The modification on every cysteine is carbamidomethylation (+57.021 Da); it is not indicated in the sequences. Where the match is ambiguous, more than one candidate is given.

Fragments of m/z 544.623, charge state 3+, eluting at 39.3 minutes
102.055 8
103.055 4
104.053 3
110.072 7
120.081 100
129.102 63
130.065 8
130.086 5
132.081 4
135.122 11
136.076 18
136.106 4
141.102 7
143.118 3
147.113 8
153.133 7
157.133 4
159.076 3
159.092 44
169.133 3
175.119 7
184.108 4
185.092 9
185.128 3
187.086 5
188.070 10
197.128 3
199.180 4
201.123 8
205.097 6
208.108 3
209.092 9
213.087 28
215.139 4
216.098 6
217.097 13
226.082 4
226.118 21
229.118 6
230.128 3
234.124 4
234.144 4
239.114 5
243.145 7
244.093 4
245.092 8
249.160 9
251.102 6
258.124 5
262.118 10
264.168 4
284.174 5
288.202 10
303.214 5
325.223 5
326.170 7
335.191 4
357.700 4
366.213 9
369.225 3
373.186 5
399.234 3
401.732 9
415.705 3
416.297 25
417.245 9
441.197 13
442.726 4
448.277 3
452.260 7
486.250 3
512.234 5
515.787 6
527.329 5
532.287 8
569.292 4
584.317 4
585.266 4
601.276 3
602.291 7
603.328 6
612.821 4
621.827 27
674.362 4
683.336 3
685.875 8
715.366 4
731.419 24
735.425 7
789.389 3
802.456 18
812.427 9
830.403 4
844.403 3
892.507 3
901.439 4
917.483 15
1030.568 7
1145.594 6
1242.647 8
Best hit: FNKPDIDAWELRK
Chance of being right: 99%
Modifications: none | Bond coverage: 10 of 12 | From protein: Cytochrome c oxidase subunit 5A, mitochondrial (Cox5a, P12787) | Position in protein: 56-68 | Precursor neutral mass: 1630.847 Da
Matched peaks:
ion	m/z
immonium E	102.055
immonium F	120.081
y1-H2O	129.102
y1-NH3	130.086
y1	147.113
immonium W	159.092
internal PD-CO	185.092
internal DI-CO	201.123
internal PD	213.087
internal DI	229.118
internal AW-CO	230.128
a2	234.124
internal NK	243.145
b2-NH3	245.092
internal AW	258.124
b2	262.118
y4-H2O++	264.168
y2	303.214
internal PDI	326.170
y5-NH3++	357.700
y5++	366.213
b3-NH3	373.186
internal ELR	399.234
y6++	401.732
b7++	415.705
y3	416.297
internal PDID	441.197
internal PDIDA	512.234
y8++	515.787
y4-H2O	527.329
b5-NH3	585.266
b5	602.291
y10-H2O++	612.821
y10++	621.827
y11++	685.875
y5	731.419
y6	802.456
b7	830.403
b8	901.439
y7	917.483
y8	1030.568
y9	1145.594
y10	1242.647

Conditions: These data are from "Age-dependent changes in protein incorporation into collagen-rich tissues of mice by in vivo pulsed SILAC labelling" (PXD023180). Sample source (organism): Mus musculus. Sample conditions: treatment: pulsed SILAC heavy lysine diet. Proteolytic enzyme: trypsin. The fragments were produced by HCD.